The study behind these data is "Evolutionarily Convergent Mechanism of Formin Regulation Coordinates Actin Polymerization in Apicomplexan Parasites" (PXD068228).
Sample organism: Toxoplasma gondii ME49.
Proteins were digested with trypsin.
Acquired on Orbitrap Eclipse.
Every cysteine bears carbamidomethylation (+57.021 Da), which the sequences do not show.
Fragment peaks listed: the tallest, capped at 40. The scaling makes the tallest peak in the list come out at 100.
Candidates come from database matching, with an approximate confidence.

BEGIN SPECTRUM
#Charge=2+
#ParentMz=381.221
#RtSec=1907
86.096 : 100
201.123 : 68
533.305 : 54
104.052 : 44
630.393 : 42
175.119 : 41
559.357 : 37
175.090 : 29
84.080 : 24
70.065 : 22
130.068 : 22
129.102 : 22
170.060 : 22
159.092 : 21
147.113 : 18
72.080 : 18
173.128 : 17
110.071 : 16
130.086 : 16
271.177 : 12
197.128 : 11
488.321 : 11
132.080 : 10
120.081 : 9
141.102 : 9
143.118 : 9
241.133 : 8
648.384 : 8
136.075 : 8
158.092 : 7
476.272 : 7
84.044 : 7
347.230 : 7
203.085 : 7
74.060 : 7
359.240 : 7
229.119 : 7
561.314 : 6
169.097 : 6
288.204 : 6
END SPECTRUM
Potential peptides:
- MAASILR [probable, 85%]
- MALSALR [outside chance, 10%]
The evidence is split between these peptides.
Calculated mass: 760.4265 Da
Intensity explained: 52%
Backbone bonds with an ion: 5 of 6
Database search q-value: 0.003
Protein's organism: Toxoplasma gondii
Observed mass: 760.427 Da
Order taken from the database: S4-I5
Labelled peaks (first sequence):
| m/z | ion |
|---|---|
| 86.10 | immonium L/I |
| 104.05 | immonium M |
| 158.09 | y1-NH3 |
| 173.13 | internal SI-CO |
| 175.09 | a2 |
| 175.12 | y1 |
| 201.12 | internal SI |
| 203.09 | b2 |
| 271.18 | y2-NH3 |
| 288.20 | y2 |
| 488.32 | y4 |
| 559.36 | y5 |
| 630.39 | y6 |